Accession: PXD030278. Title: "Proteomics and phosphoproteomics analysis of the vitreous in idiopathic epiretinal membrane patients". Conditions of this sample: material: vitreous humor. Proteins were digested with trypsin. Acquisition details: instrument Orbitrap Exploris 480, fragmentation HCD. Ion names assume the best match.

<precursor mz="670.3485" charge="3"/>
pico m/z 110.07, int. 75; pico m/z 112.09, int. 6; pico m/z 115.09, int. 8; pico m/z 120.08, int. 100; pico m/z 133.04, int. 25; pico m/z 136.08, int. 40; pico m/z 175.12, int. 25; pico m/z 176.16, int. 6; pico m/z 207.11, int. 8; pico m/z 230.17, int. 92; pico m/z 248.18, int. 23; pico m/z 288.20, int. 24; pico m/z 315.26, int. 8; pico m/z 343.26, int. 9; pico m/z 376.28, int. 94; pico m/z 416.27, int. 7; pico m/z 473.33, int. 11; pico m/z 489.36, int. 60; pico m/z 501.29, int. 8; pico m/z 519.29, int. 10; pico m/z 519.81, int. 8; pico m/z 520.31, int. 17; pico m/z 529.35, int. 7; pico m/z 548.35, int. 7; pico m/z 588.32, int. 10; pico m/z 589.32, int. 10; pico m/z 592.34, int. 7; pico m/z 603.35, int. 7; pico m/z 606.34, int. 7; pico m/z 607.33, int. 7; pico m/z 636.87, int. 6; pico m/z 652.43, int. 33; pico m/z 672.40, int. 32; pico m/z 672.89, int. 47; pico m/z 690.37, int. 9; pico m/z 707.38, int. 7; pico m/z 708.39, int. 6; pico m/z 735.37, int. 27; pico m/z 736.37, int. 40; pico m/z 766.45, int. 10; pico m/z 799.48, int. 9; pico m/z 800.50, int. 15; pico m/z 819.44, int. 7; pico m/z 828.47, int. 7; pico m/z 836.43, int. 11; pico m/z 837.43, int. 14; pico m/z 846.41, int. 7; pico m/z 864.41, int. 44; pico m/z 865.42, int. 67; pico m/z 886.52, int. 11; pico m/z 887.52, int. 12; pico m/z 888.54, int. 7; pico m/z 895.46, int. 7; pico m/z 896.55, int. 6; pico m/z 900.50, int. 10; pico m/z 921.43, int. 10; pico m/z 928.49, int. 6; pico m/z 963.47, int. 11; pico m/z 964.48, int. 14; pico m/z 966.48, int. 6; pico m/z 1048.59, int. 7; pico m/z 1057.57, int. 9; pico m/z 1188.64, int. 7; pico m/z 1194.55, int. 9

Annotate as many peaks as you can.
* 120.08 = imm F
* 133.04 = imm C(cam)
* 136.08 = imm Y
* 230.17 = tag ion
* 376.28 = y1
* 489.36 = y2
* 501.29 = b3-H2O
* 519.29 = b3
* 588.32 = b4-H2O
* 606.34 = b4
* 652.43 = y3
* 707.38 = a5
* 735.37 = b5
* 799.48 = y4
* 846.41 = b6-H2O
* 864.41 = b6
* 886.52 = y5
* 963.47 = b7

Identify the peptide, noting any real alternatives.
(tmt)-TSTSEEVC(cam)SFYLK(tmt)
Posterior probability: 99%

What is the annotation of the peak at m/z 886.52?
m/z 886.52 is due to y5, that is, the last 5 residues (SFYLK), charge 1+.

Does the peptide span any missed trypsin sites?
No missed cleavages.